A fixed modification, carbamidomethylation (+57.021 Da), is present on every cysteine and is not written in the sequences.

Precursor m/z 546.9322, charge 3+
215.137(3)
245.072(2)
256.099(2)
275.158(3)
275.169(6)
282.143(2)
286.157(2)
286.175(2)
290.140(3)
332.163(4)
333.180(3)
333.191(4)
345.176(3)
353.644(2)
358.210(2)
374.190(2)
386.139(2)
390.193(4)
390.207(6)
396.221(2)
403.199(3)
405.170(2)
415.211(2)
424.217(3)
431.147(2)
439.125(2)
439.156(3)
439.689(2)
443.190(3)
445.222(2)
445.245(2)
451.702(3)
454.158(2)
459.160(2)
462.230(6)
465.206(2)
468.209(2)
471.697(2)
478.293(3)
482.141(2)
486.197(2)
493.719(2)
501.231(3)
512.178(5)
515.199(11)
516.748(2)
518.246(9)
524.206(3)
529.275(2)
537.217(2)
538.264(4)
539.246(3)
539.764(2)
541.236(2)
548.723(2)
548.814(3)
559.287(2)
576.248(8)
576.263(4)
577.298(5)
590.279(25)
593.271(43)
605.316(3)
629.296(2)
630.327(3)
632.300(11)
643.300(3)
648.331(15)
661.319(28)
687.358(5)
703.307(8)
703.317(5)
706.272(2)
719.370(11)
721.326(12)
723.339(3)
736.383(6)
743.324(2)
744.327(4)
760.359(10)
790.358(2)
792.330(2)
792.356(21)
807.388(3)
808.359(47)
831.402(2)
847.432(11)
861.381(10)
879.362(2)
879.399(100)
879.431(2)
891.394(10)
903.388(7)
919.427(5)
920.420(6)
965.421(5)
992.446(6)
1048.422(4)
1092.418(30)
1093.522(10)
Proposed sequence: KSTPYAAQMAAEDAGK
Assignment confidence: 99%
Modifications: none; Precursor error: +1.7 ppm; Share of listed intensity explained: 26%; Backbone bonds with an ion: 8 of 15; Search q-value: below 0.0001; Protein match: Small ribosomal subunit protein uS11 (rpsK, B8H4F7); Residues: 57-72; Organism: Caulobacter vibrioides; Order not shown by the fragments: K1-Y5, A11-E12, A14-K16
Fragment annotation:
- 275.169: y3
- 332.163: internal PYA
- 390.193: y4
- 396.221: b4-H2O
- 403.199: internal PYAA
- 415.211: b8-H2O²⁺
- 424.217: b8²⁺
- 451.702: y9-H2O²⁺
- 501.231: y5-H2O
- 516.748: b10-NH3²⁺
- 559.287: b5-H2O
- 577.298: b5
- 590.279: y6
- 630.327: b6-H2O
- 643.300: y7-H2O
- 648.331: b6
- 661.319: y7
- 703.317: y14-H2O²⁺
- 719.370: b7
- 792.356: y8
- 847.432: b8
- 903.388: y9-NH3
- 920.420: y9
Apparently also in the isolation window: TIASQMESAR/2 at m/z 547.27, with b2 215.137, b3 286.175, y3 333.191, y4 462.230, y5 593.271, y6 721.326, y7 808.359, y8 879.399

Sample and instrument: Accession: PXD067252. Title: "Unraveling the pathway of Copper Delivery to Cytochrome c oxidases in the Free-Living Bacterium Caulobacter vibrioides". The sample analysed here came from Caulobacter vibrioides NA1000. Experimental condition: strain: NA1000; material: whole cells. The peptides come from proteins digested with trypsin. What were the spectra measured on? timsTOF Pro.